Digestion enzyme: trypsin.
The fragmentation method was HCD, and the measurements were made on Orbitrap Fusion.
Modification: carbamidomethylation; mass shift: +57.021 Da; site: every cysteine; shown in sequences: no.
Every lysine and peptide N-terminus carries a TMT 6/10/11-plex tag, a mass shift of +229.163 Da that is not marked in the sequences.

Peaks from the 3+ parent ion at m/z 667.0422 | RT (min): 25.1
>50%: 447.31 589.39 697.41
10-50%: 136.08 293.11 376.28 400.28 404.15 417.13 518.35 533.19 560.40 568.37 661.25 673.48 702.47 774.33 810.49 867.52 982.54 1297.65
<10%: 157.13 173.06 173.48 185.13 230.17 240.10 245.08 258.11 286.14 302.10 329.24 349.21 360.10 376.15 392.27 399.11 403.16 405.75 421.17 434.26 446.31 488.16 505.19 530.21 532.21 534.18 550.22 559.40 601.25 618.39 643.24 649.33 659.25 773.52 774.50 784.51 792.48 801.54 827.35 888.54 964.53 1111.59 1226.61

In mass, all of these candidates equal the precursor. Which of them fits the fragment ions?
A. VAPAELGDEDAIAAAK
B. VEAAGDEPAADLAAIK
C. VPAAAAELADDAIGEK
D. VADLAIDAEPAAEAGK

Answer: A (VAPAELGDEDAIAAAK). Count the b and y ions that match: 17 for A, 3 for B, 3 for C and 3 for D.

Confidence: 99%
Ion assignments:
ion	m/z
internal-AI-CO	157.13
internal-GD	173.06
internal-AI	185.13
intact tag	230.17
internal-DE	245.08
internal-LGD	286.14
internal-GDE	302.10
b1	329.24
internal-DED	360.10
y1	376.28
b2	400.28
internal-GDED	417.13
y2	447.31
y3	518.35
b4	568.37
y4	589.39
b5	697.41
y5	702.47
y6	773.52
b6-H2O	792.48
b6	810.49
b7	867.52
y7	888.54
b8-H2O	964.53
b8	982.54
b9	1111.59
b10	1226.61
b11	1297.65